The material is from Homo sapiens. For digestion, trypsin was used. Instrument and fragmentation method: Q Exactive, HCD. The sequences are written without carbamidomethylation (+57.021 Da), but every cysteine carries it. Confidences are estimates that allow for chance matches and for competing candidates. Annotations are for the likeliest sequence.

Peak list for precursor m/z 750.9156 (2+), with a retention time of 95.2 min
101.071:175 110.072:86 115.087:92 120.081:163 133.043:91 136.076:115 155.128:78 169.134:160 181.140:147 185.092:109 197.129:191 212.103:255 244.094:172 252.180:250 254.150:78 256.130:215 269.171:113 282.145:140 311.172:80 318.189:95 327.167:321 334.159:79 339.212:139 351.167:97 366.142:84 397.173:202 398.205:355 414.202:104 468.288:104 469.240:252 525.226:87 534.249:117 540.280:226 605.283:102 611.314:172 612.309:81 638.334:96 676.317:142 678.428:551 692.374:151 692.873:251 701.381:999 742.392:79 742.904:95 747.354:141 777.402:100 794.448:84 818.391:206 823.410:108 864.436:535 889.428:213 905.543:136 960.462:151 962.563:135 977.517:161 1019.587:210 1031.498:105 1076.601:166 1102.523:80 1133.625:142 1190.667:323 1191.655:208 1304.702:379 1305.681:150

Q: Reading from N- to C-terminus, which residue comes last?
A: R (arginine).

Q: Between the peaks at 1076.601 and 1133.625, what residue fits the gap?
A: Peak-to-peak difference 57.024; matches glycine (G), residue mass 57.021.

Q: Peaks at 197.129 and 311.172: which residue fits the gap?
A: Between the peaks lies a gap of 114.043, matching asparagine (N), for which the residue mass is 114.043.

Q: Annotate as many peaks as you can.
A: 169.13 -> a2, 181.14 -> y1, 197.13 -> b2, 311.17 -> b3, 351.17 -> b4-NH3, 468.29 -> y4, 678.43 -> y6, 692.37 -> y16-H2O++, 692.87 -> y16-NH3++, 701.38 -> y16++, 742.39 -> parent-NH3++, 823.41 -> b11, 905.54 -> y9, 962.56 -> y10, 1019.59 -> y11, 1076.60 -> y12, 1133.63 -> y13, 1190.67 -> y14, 1304.70 -> y15

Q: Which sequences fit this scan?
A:
- VPNGGGGGGGLPISTVR(+6) (prob. 99%)

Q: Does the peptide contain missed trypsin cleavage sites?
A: It has none.